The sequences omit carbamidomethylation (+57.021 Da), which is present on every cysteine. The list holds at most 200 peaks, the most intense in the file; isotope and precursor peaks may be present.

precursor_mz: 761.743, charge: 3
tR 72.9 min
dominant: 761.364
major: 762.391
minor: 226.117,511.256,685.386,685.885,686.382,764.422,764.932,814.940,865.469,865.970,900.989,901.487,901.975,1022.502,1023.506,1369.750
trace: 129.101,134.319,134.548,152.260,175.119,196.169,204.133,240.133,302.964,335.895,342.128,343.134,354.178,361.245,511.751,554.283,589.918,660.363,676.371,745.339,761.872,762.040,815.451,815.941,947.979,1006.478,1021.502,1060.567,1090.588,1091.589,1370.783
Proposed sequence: VTGPQATTGTPLVTMR(me)PASQAGK (very weak, 35%)
Observed mass: 2282.207 Da
Peaks accounted for:
y1-H2O	129.10
y2	204.13
PQ internal	226.12
b3-H2O	240.13
GPQA internal	354.18
b6	554.28
y13-H2O^2	676.37
y13^2	685.39
y13^2 M+1	685.89
y13^2 M+2	686.38
y15^2	764.42
y16^2	814.94
y17^2	865.47
y17^2 M+1	865.97
y18^2	900.99
y18^2 M+1	901.49
y10	1060.57
y13	1369.75

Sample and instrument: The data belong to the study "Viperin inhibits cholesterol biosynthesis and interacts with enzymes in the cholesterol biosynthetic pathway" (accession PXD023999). The sample under study is from Homo sapiens. Sample details: strain: HEK293T; material: cells; genotype: 3x-FLAG empty vector; treatment: anti-FLAG pull-down; extract: anti-FLAG immunoprecipitation. Digestion protease: trypsin. Acquisition details: instrument Orbitrap Fusion, fragmentation HCD.